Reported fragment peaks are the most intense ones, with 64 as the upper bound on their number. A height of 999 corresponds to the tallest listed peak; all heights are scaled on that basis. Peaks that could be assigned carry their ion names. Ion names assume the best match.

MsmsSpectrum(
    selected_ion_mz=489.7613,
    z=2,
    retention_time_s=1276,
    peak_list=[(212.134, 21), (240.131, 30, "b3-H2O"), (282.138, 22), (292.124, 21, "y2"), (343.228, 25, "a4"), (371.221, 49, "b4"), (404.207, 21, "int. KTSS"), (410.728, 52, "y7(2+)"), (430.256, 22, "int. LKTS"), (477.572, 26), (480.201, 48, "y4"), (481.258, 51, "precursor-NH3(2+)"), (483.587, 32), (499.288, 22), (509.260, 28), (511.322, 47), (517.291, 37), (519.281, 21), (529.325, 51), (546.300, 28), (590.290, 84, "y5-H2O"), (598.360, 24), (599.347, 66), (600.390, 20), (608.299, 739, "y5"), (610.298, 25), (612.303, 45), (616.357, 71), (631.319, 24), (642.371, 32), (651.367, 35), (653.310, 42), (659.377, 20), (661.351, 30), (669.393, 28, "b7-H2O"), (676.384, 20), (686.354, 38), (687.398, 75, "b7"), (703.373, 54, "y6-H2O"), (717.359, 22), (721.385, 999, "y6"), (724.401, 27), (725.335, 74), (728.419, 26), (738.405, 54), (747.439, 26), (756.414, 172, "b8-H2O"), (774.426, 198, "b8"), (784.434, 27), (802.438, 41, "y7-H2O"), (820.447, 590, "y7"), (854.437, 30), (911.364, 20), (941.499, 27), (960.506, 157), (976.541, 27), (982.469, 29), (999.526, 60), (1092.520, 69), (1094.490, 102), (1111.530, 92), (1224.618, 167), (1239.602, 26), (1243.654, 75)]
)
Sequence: GTVLKTSSW
Estimated confidence: confident
Theoretical neutral mass: 977.5182 Da
Error: -10.4 ppm
Matched intensity: 63%
Bond coverage: 6 of 8
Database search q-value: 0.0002
Species: Homo sapiens
Neutral mass: 977.508 Da
Residues the ladder does not order: G1-T2, T6-S7

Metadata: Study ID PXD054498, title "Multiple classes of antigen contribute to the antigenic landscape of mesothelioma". Species sampled: Homo sapiens. Pleural effusion cells lysed; HLA class I complexes immunoprecipitated with W6/32 on Protein A resin, eluted with 10% acetic acid, filtered through a 5 kDa cutoff; Evosep One Whisper 20 SPD, timsTOF Pro 2 DDA with iRT peptides. Sample conditions: material: pleural effusion cells; clinical group: epithelioid malignant pleural mesothelioma; extract: HLA class I peptides (W6/32 immunoprecipitation). These peptides were analyzed without prior protease digestion. The mass spectrometer was Bruker Daltonics timsTOF series.